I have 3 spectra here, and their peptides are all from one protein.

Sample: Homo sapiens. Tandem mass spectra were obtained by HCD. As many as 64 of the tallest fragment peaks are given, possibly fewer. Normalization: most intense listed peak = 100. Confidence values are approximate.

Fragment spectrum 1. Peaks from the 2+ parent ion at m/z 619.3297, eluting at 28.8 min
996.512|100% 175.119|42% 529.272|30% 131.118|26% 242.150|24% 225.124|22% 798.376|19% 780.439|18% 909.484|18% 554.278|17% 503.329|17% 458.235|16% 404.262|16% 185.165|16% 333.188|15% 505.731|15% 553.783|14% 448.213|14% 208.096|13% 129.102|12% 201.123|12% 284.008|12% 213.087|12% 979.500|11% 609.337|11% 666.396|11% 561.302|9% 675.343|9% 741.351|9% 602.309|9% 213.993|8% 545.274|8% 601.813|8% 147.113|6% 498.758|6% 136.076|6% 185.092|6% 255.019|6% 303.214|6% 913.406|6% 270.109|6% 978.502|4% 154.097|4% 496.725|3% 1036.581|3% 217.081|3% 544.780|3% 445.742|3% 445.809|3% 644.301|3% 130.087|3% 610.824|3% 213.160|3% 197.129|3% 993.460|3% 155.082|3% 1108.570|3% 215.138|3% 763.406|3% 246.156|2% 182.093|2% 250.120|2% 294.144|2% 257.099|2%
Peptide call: LQSENYVTKR (confident)
Interpreted peaks: immonium Y = 136.076 | y1 = 175.119 | int. VT = 201.123 | int. SE = 217.081 | b2-17 = 225.124 | b2 = 242.150 | y2 = 303.214 | y3 = 404.262 | y8^2 = 498.758 | y4 = 503.329 | y9-18^2 = 553.783 | y9-17^2 = 554.278 | prec-17^2 = 610.824 | y5 = 666.396 | y6-17 = 763.406 | y6 = 780.439 | y7 = 909.484 | y8-18 = 978.502 | y8 = 996.512

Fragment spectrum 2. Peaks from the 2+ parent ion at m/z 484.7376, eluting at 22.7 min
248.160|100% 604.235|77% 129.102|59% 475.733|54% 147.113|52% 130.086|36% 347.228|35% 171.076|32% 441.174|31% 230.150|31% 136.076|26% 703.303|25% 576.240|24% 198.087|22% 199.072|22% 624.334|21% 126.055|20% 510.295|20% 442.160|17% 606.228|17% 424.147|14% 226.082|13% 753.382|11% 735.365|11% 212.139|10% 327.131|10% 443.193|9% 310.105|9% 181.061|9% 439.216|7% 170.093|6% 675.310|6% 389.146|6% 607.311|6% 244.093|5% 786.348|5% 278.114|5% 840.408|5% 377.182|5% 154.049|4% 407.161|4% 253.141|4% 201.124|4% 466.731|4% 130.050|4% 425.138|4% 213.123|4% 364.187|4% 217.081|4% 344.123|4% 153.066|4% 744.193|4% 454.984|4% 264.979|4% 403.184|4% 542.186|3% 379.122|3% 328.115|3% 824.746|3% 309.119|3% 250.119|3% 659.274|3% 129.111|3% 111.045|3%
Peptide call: QSENYVTK (confident)
Interpreted peaks: y1-18 = 129.102 | y1-17 = 130.086 | immonium Y = 136.076 | y1 = 147.113 | b2-18 = 198.087 | b2-17 = 199.072 | int. VT = 201.124 | int. SE = 217.081 | int. EN-18 = 226.082 | y2-18 = 230.150 | int. EN = 244.093 | y2 = 248.160 | int. NY-28 = 250.119 | int. NY = 278.114 | b3-18 = 327.131 | b3-17 = 328.115 | y3 = 347.228 | int. YVT = 364.187 | int. NYV = 377.182 | b4-18 = 441.174 | b4-17 = 442.160 | prec-18^2 = 475.733 | y4 = 510.295 | b5-18 = 604.235 | y5-17 = 607.311 | y5 = 624.334 | b6-18 = 703.303 | y6-18 = 735.365 | y6 = 753.382 | y7 = 840.408

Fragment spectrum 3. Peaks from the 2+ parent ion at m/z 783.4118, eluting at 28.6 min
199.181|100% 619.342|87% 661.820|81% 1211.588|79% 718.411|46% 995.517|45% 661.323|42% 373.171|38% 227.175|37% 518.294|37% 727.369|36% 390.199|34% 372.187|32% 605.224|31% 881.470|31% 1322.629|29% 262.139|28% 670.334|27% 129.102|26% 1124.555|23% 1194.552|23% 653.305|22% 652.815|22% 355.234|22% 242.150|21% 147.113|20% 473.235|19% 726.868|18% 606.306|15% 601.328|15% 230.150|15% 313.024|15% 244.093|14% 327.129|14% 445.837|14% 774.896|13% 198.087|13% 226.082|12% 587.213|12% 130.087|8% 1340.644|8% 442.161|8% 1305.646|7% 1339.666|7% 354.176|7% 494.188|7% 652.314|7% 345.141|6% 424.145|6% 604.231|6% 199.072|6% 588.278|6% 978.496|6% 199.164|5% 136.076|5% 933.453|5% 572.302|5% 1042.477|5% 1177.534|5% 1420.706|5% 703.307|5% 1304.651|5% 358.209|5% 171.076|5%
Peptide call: LLQSENYVTKRQS (probable)
Interpreted peaks: immonium Y = 136.076 | a2 = 199.181 | b2 = 227.175 | int. TK = 230.150 | int. LQ = 242.150 | b3 = 355.234 | y3 = 390.199 | y4 = 518.294 | y5-18 = 601.328 | y10^2 = 606.306 | y5 = 619.342 | y11-18^2 = 661.323 | y11-17^2 = 661.820 | y11^2 = 670.334 | y6 = 718.411 | y12^2 = 726.868 | prec-17^2 = 774.896 | y7 = 881.470 | y8-17 = 978.496 | y8 = 995.517 | y9 = 1124.555 | y10-17 = 1194.552 | y10 = 1211.588 | y11-17 = 1322.629 | y11 = 1339.666

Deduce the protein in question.
Calcium-binding protein 39-like (CAB39L, Q9H9S4).

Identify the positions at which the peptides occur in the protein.
LLQSENYVTKRQS (216-228), LQSENYVTKR (217-226), QSENYVTK (218-225).

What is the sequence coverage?
covered=13; length=337 residues; coverage=4%